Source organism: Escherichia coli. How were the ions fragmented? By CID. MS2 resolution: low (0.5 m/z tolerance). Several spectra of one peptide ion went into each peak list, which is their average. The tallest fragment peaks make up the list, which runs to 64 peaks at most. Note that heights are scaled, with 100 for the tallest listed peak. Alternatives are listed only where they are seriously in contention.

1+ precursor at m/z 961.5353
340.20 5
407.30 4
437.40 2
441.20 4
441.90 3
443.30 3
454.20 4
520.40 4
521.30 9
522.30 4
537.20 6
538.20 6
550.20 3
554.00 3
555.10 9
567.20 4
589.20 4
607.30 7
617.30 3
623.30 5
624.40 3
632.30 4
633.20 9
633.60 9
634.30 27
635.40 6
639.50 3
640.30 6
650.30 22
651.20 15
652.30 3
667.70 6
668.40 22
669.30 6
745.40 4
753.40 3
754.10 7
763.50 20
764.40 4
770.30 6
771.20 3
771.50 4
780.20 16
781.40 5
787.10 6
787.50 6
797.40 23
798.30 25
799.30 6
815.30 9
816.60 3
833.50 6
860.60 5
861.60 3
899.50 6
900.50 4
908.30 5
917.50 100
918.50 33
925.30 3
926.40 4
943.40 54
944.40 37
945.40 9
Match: TPELNLFK
Reliability: almost certain
Not ruled out: none found
PTMs: none
Elemental formula: C45H72N10O13
Calculated monoisotopic mass: 960.5280 Da
Protein: Glucose-6-phosphate 1-dehydrogenase (zwf, P0AC53)
Residues: 354-361
Peak identities:
340.20 5 ?
407.30 4 ?
437.40 2 ?
441.20 4 ?
441.90 3 ?
443.30 3 ?
454.20 4 ?
520.40 4 ?
521.30 9 y4
522.30 4 y4+i
537.20 6 ?
538.20 6 ?
550.20 3 ?
554.00 3 ?
555.10 9 b5
567.20 4 ?
589.20 4 ?
607.30 7 ?
617.30 3 ?
623.30 5 ?
624.40 3 ?
632.30 4 ?
633.20 9 ?
633.60 9 ?
634.30 27 y5
635.40 6 y5+i
639.50 3 ?
640.30 6 ?
650.30 22 b6-18
651.20 15 ?
652.30 3 ?
667.70 6 ?
668.40 22 b6
669.30 6 b6+i
745.40 4 ?
753.40 3 ?
754.10 7 ?
763.50 20 y6
764.40 4 y6+i
770.30 6 ?
771.20 3 ?
771.50 4 ?
780.20 16 ?
781.40 5 ?
787.10 6 ?
787.50 6 ?
797.40 23 b7-18
798.30 25 ?
799.30 6 ?
815.30 9 b7
816.60 3 ?
833.50 6 ?
860.60 5 ?
861.60 3 ?
899.50 6 ?
900.50 4 ?
908.30 5 ?
917.50 100 ?
918.50 33 ?
925.30 3 ?
926.40 4 ?
943.40 54 precursor-18
944.40 37 ?
945.40 9 ?